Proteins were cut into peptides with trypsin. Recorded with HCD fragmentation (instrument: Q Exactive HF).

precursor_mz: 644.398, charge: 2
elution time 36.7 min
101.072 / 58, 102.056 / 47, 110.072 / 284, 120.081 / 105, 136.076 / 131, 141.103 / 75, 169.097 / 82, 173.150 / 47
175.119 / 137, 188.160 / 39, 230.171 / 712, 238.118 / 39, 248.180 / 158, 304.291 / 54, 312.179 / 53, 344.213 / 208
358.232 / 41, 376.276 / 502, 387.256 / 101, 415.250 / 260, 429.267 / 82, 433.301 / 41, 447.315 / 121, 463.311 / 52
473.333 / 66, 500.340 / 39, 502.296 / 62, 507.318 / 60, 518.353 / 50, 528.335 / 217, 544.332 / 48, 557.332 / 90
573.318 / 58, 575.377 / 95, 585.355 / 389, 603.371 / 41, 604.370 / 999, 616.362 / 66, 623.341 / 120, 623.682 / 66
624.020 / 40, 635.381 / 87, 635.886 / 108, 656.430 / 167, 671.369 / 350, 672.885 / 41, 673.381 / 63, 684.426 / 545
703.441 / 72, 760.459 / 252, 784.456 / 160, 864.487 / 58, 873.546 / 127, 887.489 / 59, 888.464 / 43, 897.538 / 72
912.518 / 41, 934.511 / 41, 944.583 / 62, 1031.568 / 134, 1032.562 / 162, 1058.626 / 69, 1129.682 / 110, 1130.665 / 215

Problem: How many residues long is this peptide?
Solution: It has 8 residues.

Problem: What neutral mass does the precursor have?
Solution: With 1.00728 as the proton mass, (m/z − 1.00728) × 2 = 1286.781 Da.

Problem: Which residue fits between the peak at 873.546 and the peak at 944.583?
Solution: They sit 71.037 apart, and that matches alanine (A) (residue mass 71.037).

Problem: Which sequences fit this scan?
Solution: (+229.16)-NALGVPMK(+229.16) - very strong, 99%

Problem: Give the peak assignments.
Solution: 604.370 -> y(3) | 230.171 -> tag ion | 684.426 -> b(5) | 376.276 -> y(1) | 585.355 -> b(4) | 415.250 -> b(2) | 760.459 -> y(5) | 528.335 -> b(3) | 344.213 -> b(1) | 656.430 -> a(5) | 873.546 -> y(6) | 635.886 -> precursor-NH3^2 | 387.256 -> a(2) | 703.441 -> y(4) | 944.583 -> y(7) | 507.318 -> y(2) | 912.518 -> b(7) | 500.340 -> a(3)